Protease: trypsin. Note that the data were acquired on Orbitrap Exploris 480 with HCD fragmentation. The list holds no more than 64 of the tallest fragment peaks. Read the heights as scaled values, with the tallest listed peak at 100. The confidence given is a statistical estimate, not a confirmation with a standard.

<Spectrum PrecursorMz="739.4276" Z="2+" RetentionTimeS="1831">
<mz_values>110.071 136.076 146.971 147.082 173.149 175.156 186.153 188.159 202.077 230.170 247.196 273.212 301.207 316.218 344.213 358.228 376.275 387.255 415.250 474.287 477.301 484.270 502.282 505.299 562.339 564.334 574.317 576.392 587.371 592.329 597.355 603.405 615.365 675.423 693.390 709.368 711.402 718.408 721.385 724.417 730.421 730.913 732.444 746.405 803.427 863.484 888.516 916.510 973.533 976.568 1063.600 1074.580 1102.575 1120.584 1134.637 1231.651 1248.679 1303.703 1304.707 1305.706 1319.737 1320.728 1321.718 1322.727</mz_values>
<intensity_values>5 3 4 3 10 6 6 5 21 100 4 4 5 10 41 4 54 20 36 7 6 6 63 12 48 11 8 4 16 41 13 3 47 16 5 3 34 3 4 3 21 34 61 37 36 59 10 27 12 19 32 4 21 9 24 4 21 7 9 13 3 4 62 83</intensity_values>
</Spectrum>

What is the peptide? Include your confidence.
1. (+229.16)-NASIMGLGEK(+229.16) (prob. 99%)

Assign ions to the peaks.
230.17: tag ion
502.28: b3
732.44: y5
863.48: y6
376.28: y1
562.34: y3
615.37: b4
344.21: b1
746.41: b5
803.43: b6
415.25: b2
730.91: precursor-NH3++
1063.60: y8
916.51: b7
1134.64: y9
730.42: precursor-H2O++
1102.58: b9
387.26: a2
976.57: y7
587.37: a4
675.42: y4
597.36: b4-H2O
973.53: b8
316.22: a1
888.52: a7
474.29: a3
484.27: b3-H2O
1074.58: a9
718.41: a5

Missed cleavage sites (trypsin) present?
No.

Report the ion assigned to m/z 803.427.
The peak at m/z 803.427 comes from b6, that is, the first 6 residues (NASIMG), charge 1+.